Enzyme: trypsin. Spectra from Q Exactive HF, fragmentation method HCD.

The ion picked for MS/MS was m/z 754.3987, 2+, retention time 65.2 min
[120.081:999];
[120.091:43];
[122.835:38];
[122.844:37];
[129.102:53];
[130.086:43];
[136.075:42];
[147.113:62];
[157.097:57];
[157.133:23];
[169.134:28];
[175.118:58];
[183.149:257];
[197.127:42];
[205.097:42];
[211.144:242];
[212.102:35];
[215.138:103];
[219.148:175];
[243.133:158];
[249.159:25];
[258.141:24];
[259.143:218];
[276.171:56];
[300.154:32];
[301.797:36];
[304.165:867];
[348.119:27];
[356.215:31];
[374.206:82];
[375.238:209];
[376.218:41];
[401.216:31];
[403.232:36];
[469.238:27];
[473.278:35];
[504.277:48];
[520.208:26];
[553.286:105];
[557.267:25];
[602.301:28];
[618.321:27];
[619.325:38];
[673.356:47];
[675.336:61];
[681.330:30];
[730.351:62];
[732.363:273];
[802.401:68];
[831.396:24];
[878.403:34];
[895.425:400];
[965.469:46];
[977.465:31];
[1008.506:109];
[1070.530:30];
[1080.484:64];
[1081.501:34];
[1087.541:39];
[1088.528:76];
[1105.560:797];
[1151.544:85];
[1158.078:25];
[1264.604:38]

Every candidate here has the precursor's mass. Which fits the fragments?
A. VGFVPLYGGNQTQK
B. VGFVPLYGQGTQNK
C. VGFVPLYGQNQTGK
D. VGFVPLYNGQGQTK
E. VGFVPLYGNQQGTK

VGFVPLYGGNQTQK (A). Matching b and y ions: 13 for A, 10 for B, 10 for C, 11 for D and 10 for E.

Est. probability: 99%
Peak annotations:
| m/z | ion |
|---|---|
| 120.081 | imm F |
| 304.165 | b3 |
| 1105.560 | y10 |
| 895.425 | y8 |
| 732.363 | y7 |
| 183.149 | int(PL-CO) |
| 211.144 | int(PL) |
| 375.238 | a4 |
| 1008.506 | y9 |
| 553.286 | y10^2 |
| 374.206 | int(PLY) |
| 1088.528 | y10-NH3 |
| 147.113 | y1 |
| 675.336 | y6 |
| 157.097 | b2 |
| 276.171 | a3 |
| 129.102 | a2 |
| 504.277 | y4 |
| 130.086 | y1-NH3 |
| 197.127 | int(VP) |
| 136.075 | imm Y |
| 205.097 | int(GF) |
| 376.218 | y3 |
| 1087.541 | y10-H2O |
| 403.232 | b4 |
| 473.278 | int(VPLY) |
| 878.403 | y8-NH3 |
| 401.216 | int(GFVP) |
| 169.134 | int(VP-CO) |
| 618.321 | y5 |